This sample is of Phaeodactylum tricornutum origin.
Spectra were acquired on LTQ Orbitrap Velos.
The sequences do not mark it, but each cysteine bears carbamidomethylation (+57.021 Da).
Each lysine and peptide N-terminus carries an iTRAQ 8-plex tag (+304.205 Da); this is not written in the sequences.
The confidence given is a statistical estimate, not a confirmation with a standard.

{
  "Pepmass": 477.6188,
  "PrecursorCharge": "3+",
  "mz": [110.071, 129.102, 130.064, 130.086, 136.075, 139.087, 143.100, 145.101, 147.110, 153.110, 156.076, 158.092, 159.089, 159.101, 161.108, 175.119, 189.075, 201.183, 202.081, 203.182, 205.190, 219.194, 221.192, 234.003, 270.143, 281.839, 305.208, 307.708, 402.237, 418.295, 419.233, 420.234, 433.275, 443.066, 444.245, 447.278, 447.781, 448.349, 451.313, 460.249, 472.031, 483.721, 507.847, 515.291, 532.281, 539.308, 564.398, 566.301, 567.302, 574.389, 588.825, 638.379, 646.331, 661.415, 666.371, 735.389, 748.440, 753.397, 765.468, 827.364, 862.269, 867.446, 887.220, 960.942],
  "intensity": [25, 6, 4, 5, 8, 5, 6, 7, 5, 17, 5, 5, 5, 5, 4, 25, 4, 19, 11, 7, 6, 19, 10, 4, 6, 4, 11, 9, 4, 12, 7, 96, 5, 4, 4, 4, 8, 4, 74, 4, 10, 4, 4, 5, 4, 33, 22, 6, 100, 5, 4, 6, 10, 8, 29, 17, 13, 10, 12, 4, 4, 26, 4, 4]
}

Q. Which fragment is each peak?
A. 451.313 y1 | 564.398 y2 | 765.468 y4 | 420.234 b1 | 567.302 b2 | 666.371 b3 | 753.397 b4 | 867.446 b5 | 661.415 y3-NH3 | 748.440 y4-NH3 | 735.389 b4-H2O | 539.308 a2 | 638.379 a3 | 202.081 int. SN | 305.208 cleaved tag

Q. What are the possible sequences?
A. DFVSNLK [99%]

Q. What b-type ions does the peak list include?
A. b1, b2, b3, b4 and b5.